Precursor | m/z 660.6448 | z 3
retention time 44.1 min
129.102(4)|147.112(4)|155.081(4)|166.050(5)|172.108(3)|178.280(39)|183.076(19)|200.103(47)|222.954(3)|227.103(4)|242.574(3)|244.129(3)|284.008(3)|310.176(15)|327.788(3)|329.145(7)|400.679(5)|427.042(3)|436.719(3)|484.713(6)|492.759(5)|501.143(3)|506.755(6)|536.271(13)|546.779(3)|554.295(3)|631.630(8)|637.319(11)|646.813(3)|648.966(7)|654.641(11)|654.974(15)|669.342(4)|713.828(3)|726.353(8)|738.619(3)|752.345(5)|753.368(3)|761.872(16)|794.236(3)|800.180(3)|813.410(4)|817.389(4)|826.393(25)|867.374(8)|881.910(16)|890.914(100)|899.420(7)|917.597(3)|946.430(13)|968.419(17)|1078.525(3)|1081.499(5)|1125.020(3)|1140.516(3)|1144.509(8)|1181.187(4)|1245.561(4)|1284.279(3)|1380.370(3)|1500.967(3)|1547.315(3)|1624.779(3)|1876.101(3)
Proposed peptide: AQEEADRVLTDDTPEYK
Confidence: very high
Modifications: none; Theoretical neutral mass: 1978.9120 Da; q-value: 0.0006; Taxon: Bacillus subtilis; Measured neutral mass: 1978.913 Da; Stretches of unproven order: A1-Q2, D6-R7, P14-E15
Peak labels:
129.102(4) y1-H2O|147.112(4) y1|155.081(4) ?|166.050(5) ?|172.108(3) a2|178.280(39) ?|183.076(19) b2-NH3|200.103(47) b2|222.954(3) ?|227.103(4) int. PE|242.574(3) ?|244.129(3) ?|284.008(3) ?|310.176(15) y2|327.788(3) ?|329.145(7) b3|400.679(5) b7++|427.042(3) ?|436.719(3) ?|484.713(6) y8++|492.759(5) ?|501.143(3) ?|506.755(6) b9++|536.271(13) y4|546.779(3) ?|554.295(3) ?|631.630(8) ?|637.319(11) y5|646.813(3) ?|648.966(7) ?|654.641(11) precursor-H2O+++|654.974(15) precursor-NH3+++|669.342(4) ?|713.828(3) b13-H2O++|726.353(8) y12++|738.619(3) ?|752.345(5) y6|753.368(3) ?|761.872(16) y13++|794.236(3) ?|800.180(3) ?|813.410(4) ?|817.389(4) y14-H2O++|826.393(25) y14++|867.374(8) y7|881.910(16) y15-H2O++|890.914(100) y15++|899.420(7) b8|917.597(3) ?|946.430(13) y16-NH3++|968.419(17) y8|1078.525(3) ?|1081.499(5) y9|1125.020(3) ?|1140.516(3) ?|1144.509(8) ?|1181.187(4) ?|1245.561(4) ?|1284.279(3) ?|1380.370(3) ?|1500.967(3) ?|1547.315(3) ?|1624.779(3) ?|1876.101(3) ?

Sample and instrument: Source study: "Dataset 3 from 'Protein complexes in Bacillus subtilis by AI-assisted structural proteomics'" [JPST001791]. This sample is of Bacillus subtilis subsp. subtilis str. 168 origin. Cleaved with trypsin. Data acquired on Orbitrap Fusion Lumos.